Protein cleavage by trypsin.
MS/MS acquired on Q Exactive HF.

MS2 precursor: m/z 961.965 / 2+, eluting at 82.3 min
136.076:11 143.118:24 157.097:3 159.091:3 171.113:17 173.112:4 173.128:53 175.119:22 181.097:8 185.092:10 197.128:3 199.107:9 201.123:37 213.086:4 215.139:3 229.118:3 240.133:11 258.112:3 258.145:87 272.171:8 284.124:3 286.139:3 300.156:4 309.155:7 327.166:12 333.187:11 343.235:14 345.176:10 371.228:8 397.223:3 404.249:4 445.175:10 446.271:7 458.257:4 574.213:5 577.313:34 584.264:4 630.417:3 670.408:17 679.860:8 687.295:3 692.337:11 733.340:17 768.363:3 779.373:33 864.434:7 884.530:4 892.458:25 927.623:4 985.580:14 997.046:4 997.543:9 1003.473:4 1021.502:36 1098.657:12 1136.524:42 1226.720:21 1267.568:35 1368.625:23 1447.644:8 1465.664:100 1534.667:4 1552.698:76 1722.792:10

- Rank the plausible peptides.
  SIGISPTMDEISDMLGTR [0.99]

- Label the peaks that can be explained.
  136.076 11 none
143.118 24 int. IG-CO
157.097 3 int. SP-CO
159.091 3 none
171.113 17 int. IG
173.112 4 none
173.128 53 a2
175.119 22 y1
181.097 8 int. PT-H2O
185.092 10 int. SP
197.128 3 none
199.107 9 int. PT
201.123 37 b2
213.086 4 none
215.139 3 none
229.118 3 none
240.133 11 b3-H2O
258.112 3 none
258.145 87 b3
272.171 8 none
284.124 3 none
286.139 3 int. SPT
300.156 4 none
309.155 7 none
327.166 12 none
333.187 11 y3
343.235 14 a4
345.176 10 none
371.228 8 b4
397.223 3 none
404.249 4 none
445.175 10 int. PTMD
446.271 7 y4
458.257 4 b5
574.213 5 int. PTMDE
577.313 34 y5
584.264 4 none
630.417 3 none
670.408 17 none
679.860 8 none
687.295 3 none
692.337 11 y6
733.340 17 y13^2
768.363 3 none
779.373 33 y7
864.434 7 none
884.530 4 none
892.458 25 y8
927.623 4 none
985.580 14 none
997.046 4 none
997.543 9 none
1003.473 4 y9-H2O
1021.502 36 y9
1098.657 12 none
1136.524 42 y10
1226.720 21 none
1267.568 35 y11
1368.625 23 y12
1447.644 8 y13-H2O
1465.664 100 y13
1534.667 4 y14-H2O
1552.698 76 y14
1722.792 10 y16

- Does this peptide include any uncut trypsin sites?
  No, none.

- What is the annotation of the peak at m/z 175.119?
  m/z: 175.119 | Ion: y1 | Description: the last residue (R), charge 1+